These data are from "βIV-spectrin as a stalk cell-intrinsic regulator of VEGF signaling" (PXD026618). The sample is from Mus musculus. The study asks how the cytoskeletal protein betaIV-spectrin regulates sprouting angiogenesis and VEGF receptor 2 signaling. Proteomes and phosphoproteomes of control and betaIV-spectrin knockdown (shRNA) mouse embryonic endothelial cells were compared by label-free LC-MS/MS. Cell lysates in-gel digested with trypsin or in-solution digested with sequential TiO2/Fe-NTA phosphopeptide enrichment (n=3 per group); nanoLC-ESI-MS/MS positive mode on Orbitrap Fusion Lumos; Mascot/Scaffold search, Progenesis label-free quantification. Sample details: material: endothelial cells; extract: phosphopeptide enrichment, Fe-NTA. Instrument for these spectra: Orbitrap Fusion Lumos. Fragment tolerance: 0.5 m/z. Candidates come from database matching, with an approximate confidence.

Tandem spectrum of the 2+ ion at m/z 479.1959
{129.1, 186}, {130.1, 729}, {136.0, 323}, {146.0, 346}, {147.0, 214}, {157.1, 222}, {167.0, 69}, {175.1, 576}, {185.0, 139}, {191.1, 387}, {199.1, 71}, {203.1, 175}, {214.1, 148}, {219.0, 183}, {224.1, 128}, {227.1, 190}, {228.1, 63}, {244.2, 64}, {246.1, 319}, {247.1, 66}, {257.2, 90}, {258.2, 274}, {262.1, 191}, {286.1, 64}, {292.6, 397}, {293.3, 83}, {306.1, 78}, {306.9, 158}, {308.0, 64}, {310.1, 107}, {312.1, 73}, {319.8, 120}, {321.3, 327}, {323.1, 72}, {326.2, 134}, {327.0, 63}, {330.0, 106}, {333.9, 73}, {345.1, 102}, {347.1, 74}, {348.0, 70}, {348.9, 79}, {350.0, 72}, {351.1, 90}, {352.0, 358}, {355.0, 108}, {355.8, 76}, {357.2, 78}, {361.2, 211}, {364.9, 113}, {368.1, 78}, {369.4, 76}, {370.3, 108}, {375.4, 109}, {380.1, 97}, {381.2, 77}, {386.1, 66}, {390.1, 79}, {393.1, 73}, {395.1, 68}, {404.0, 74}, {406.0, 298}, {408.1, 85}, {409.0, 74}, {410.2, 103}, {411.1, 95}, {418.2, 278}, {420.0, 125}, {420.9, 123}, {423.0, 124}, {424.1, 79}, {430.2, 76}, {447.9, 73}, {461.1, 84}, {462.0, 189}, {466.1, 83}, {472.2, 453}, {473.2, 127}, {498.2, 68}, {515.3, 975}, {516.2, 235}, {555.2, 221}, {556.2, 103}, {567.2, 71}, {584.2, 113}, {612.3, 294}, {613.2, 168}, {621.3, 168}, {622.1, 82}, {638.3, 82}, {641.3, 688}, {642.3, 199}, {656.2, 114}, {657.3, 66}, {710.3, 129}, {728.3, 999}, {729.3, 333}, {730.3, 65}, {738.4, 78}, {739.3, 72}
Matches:
1) MSGS(ph)PGVSR, very high, 99%
Modified residues: phosphorylation on S4 | Intensity explained: 40% | Bond coverage: 6 of 8 | Source protein: Splicing factor, suppressor of white-apricot homolog (Sfswap, Q3USH5) | Protein positions: 828-836 | Protein's organism: Mus musculus | Observed mass: 956.377 Da | Order not fixed by the main ion series: M1-S2, G3-S4
Fragment assignments:
* 157.1 = y1-H2O
* 175.1 = y1
* 191.1 = a2
* 219.0 = b2
* 244.2 = y2-H2O
* 258.2 = b3-H2O or y5 2+
* 262.1 = y2
* 292.6 = y6-H3PO4 2+
* 321.3 = y7-H3PO4 2+
* 345.1 = b4-H3PO4
* 361.2 = y3
* 370.3 = y7 2+
* 418.2 = y4
* 515.3 = y5
* 516.2 = y5 iso1
* 584.2 = y6-H3PO4
* 641.3 = y7-H3PO4
* 642.3 = y7-H3PO4 iso1
* 728.3 = y8-H3PO4
* 729.3 = y8-H3PO4 iso1